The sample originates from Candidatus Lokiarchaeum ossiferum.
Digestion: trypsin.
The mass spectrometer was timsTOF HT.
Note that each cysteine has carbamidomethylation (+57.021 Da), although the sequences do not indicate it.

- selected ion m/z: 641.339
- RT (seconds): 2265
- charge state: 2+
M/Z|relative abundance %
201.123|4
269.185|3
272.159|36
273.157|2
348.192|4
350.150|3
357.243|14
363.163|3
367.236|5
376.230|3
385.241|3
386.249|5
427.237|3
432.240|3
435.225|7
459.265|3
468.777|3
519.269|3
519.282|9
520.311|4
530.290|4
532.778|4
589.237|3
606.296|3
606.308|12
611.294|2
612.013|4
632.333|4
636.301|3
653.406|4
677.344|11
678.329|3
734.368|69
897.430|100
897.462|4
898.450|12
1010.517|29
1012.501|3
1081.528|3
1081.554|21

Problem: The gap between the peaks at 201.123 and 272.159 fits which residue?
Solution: Observed difference: 71.036. Matching residue: alanine (A). Residue mass: 71.037.

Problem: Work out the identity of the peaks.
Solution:
  432.24 y4
  519.28 y5
  606.31 y6
  677.34 y7
  734.37 y8
  897.43 y9
  1010.52 y10
  1081.55 y11
  201.12 b2
  272.16 b3
  385.24 b4
  367.24 b4-H2O
  530.29 b5-H2O
  632.33 precursor-H2O 2+
  348.19 AIY internal

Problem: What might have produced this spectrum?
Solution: SLAIYGASSGLDK
Confidence: firm
Lower-ranked matches: -

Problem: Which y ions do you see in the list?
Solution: y4, y5, y6, y7, y8, y9, y10 and y11.